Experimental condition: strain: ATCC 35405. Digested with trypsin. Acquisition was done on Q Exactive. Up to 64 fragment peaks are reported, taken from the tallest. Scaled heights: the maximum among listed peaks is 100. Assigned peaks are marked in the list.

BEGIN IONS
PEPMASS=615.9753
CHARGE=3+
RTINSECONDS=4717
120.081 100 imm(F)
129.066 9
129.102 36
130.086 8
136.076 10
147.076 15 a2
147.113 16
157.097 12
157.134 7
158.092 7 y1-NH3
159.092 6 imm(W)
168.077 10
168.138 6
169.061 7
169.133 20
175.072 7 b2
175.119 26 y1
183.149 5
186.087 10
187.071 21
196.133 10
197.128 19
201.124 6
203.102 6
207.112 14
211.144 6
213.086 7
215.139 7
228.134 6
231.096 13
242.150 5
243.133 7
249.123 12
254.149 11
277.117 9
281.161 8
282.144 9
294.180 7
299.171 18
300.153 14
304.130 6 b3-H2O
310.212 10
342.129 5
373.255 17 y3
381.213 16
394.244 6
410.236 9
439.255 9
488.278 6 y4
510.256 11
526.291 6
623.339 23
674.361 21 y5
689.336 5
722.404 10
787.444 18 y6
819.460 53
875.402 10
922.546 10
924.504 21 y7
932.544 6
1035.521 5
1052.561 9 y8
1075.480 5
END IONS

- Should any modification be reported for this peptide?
  No, none to report.

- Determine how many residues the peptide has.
  It has 15 residues.

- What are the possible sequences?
  SSFETEIQHLWDVVR
How sure: 0.99

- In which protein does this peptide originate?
  Cytoplasmic filament protein A (cfpA, Q73PF7), residues 410 to 424.